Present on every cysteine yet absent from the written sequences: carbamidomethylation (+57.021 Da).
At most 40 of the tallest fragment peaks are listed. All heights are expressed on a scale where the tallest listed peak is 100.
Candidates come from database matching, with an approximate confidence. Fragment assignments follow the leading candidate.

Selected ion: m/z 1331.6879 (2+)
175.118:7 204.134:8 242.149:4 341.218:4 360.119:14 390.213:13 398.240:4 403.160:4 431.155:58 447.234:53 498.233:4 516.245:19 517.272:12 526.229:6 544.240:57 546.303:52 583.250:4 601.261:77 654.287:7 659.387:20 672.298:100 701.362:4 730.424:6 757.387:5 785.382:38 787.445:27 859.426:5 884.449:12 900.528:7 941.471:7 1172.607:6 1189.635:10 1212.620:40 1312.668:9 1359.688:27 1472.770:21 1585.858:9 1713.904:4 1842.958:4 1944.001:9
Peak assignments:
| m/z | ion |
|---|---|
| 175.118 | y1 |
| 517.272 | y4 |
| 859.426 | y7 |
| 1212.620 | y10 |
| 1359.688 | y11 |
| 1472.770 | y12 |
| 1585.858 | y13 |
| 1713.904 | y14 |
| 1842.958 | y15 |
| 1944.001 | y16 |
| 701.362 | b7-H2O |
Likeliest peptide: GNYTLGITEQIIFPE[Methyl]INIDQVDR
Estimated probability: 0.40
Alternative assignments: none of these [0.60]
Observed mass: 2661.361 Da

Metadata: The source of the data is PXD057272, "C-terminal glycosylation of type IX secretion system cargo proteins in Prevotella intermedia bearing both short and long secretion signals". The biological material was derived from Prevotella intermedia ATCC 25611 = DSM 20706. Recorded for this sample: strain: ATCC 25611; medium: brain-heart infusion and tryptic soy broth with hemin, vitamin K and cysteine; time: 24 h growth. The digest was prepared with trypsin. Mass spectrometer used: Orbitrap Fusion Lumos.